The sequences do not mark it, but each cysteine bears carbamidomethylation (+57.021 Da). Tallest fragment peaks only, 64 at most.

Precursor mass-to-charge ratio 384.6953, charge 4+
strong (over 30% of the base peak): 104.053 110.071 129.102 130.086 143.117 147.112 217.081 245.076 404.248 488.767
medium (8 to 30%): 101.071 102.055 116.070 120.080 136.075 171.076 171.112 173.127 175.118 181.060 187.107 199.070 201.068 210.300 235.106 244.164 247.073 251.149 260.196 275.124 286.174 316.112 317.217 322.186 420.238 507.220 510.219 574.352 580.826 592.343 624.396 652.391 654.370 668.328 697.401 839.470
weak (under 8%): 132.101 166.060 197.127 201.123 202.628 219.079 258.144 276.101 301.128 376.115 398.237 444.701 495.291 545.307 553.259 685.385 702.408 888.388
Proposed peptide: MDEAIHHQGISGIK
Assignment confidence: 0.99
Chemical formula: C65H106N20O21S
Theoretical neutral mass: 1534.7562 Da
Error: -2.7 ppm
Peptide ends: one end was not made by the enzyme
Stretches of unproven order: M1-D2
Explained peaks: 101.071 is Q immonium, 102.055 is E immonium, 104.053 is M immonium, 110.071 is H immonium, 129.102 is y1-H2O, 130.086 is y1-NH3, 143.117 is GI-CO internal, 147.112 is y1, 171.112 is GI internal, 173.127 is IS-CO internal, 201.123 is IS internal, 202.628 is y4++, 217.081 is DE-CO internal, 219.079 is a2, 245.076 is DE internal, 247.073 is b2, 251.149 is IH internal, 258.144 is GIS internal, 260.196 is y2, 275.124 is HH internal, 316.112 is DEA internal, 317.217 is y3, 322.186 is AIH internal, 376.115 is b3, 404.248 is y4, 420.238 is y8++, 488.767 is y9++, 510.219 is b9++, 545.307 is y10++, 574.352 is y6, 580.826 is y11++, 685.385 is y7-NH3, 702.408 is y7, 839.470 is y8

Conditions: This sample is of Actinia fragacea origin. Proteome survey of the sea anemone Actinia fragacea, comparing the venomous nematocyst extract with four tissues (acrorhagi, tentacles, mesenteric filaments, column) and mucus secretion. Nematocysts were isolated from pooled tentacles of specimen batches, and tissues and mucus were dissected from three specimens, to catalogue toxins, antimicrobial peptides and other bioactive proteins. The digestion used trypsin. Fragmentation: HCD; instrument: Q Exactive HF.